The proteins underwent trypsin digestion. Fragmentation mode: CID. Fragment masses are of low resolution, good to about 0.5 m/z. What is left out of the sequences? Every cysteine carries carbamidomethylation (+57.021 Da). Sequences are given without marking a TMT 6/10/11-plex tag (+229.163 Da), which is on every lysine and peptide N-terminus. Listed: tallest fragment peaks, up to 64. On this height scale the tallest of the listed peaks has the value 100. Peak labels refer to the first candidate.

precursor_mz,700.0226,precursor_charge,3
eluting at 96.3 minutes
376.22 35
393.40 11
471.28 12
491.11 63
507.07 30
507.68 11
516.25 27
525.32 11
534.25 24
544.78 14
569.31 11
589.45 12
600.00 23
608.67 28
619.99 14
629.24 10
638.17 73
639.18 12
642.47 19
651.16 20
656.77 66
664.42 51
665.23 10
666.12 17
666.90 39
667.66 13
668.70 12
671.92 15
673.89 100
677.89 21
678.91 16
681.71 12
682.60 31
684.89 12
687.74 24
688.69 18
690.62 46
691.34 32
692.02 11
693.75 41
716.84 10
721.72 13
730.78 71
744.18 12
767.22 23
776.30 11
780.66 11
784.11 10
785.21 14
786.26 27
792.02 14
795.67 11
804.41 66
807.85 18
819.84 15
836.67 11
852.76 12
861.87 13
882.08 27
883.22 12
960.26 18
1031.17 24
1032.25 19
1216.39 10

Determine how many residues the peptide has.
It has 14 residues.

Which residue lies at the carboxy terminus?
Lysine [K].

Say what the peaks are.
m/z 376.22: y1
m/z 491.11: y2
m/z 638.17: y3
m/z 767.22: y4
m/z 882.08: y5
m/z 534.25: y7^2+
m/z 677.89: y10^2+
m/z 471.28: b2
m/z 744.18: b4
m/z 960.26: b6
m/z 1031.17: b7
m/z 516.25: b7^2+
m/z 544.78: b8^2+
m/z 1216.39: b9
m/z 608.67: b9^2+
m/z 666.12: b10^2+
m/z 730.78: b11^2+
m/z 804.41: b12^2+
m/z 861.87: b13^2+
m/z 693.75: parent-H2O^3+
m/z 639.18: y3 isotope
m/z 883.22: y5 isotope
m/z 1032.25: b7 isotope

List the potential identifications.
* LQLCDTAGQDEFDK [0.99]

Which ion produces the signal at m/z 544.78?
For m/z 544.78, the assignment is b8^2+: the first 8 residues (LQLCDTAG), charge 2+.

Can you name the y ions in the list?
y1, y2, y3, y4, y5, y7 and y10.

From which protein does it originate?
Rho-related GTP-binding protein RhoU (Rhou, Q9EQT3), residues 102 to 115.

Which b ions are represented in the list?
b2, b4, b6, b7, b8, b9, b10, b11, b12 and b13.